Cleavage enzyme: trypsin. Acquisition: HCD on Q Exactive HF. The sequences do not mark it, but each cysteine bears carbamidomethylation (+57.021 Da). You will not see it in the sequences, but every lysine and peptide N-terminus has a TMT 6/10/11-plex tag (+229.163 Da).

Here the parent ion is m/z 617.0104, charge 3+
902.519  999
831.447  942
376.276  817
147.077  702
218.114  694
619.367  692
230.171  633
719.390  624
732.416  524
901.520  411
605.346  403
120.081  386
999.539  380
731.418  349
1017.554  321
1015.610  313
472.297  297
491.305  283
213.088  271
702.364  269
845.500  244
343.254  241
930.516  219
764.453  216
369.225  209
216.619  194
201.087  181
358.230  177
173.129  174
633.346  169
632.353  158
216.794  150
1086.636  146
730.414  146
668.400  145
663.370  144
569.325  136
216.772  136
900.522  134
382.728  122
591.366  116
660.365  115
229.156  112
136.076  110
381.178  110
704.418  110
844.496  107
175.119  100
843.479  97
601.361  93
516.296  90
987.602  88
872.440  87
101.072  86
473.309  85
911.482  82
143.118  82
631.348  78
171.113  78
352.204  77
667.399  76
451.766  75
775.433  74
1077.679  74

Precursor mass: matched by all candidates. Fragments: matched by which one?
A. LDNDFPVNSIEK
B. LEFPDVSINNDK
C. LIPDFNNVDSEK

Answer B: LEFPDVSINNDK. b and y ions matched: 3 for A, 10 for B and 2 for C.

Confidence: very strong
Annotated peaks:
  120.081 imm. F
  230.171 cleaved tag
  343.254 b1
  376.276 y1
  472.297 b2
  491.305 y2
  591.366 a3
  601.361 b3-H2O
  605.346 y3
  619.367 b3
  702.364 y4-NH3
  719.390 y4
  831.447 b5
  902.519 a6
  930.516 b6
  999.539 b7-H2O
  1017.554 b7